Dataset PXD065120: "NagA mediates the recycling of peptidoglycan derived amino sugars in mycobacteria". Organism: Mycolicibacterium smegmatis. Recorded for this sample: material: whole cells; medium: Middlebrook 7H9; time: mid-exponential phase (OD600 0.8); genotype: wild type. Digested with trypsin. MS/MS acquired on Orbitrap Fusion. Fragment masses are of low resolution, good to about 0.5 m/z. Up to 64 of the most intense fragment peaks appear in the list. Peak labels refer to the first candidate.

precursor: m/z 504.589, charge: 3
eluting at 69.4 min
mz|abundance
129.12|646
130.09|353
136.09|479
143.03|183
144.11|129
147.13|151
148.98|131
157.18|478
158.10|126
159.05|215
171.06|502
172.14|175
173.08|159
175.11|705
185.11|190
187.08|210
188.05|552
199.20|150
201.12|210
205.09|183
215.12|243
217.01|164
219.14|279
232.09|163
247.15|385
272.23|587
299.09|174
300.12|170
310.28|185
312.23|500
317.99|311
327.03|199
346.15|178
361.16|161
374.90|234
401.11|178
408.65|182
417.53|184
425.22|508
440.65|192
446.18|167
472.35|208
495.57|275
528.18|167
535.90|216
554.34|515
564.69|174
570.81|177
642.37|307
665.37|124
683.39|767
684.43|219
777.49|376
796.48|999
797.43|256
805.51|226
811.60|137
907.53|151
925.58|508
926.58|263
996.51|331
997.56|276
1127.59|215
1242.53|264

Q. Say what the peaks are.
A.
m/z 796.48: y(6)
m/z 683.39: y(5)
m/z 175.11: y(1)
m/z 554.34: y(4)
m/z 425.22: y(3)
m/z 925.58: y(7)
m/z 171.06: b(2)
m/z 312.23: y(2)
m/z 996.51: y(8)
m/z 1242.53: y(10)
m/z 926.58: y(7) isotope
m/z 797.43: y(6) isotope
m/z 684.43: y(5) isotope
m/z 1127.59: y(9)
m/z 564.69: y(9)++
m/z 665.37: y(5)-H2O

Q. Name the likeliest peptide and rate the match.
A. LGVDMAELEELHR, probability 99%

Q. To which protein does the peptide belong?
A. Regulatory protein, MarR (MSMEG_0538, A0QPW1), residues 134 to 146.

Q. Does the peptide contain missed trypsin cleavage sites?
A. Zero missed sites.